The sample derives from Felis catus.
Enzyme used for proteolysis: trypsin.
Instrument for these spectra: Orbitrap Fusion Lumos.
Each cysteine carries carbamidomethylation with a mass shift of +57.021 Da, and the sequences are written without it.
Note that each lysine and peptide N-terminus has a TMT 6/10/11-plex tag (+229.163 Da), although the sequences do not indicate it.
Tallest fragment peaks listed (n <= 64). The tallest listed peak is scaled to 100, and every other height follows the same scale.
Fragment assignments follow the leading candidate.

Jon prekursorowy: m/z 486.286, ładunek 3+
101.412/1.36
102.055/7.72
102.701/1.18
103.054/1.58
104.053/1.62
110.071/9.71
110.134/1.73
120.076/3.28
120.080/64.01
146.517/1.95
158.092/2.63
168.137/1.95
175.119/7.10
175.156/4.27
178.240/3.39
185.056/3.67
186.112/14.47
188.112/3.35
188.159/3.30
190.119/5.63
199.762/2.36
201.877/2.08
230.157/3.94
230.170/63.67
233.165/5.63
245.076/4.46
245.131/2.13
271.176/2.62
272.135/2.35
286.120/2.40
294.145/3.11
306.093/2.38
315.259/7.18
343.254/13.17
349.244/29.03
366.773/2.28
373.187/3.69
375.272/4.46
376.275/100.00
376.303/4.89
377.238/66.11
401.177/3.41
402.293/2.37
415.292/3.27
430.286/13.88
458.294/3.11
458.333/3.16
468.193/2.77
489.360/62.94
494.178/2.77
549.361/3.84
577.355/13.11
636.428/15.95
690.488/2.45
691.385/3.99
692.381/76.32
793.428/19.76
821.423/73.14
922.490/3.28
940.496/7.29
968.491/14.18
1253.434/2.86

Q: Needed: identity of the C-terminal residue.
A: It is lysine (K).

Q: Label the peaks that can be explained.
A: 102.055 imm E, 120.080 imm F, 230.170 cleaved tag, 245.076 int. DE, 315.259 a1, 343.254 b1, 376.275 y1, 402.293 a2, 430.286 b2, 489.360 y2, 549.361 a3, 577.355 b3, 636.428 y3, 692.381 b4, 793.428 a5, 821.423 b5, 940.496 a6, 968.491 b6

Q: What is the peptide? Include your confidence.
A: ISFDEFIK, 99%

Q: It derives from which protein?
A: Lymphocyte cytosolic protein 1 (LCP1, A0ABI7ZKA3), residues 193 to 200.

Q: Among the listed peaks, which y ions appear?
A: y1, y2 and y3.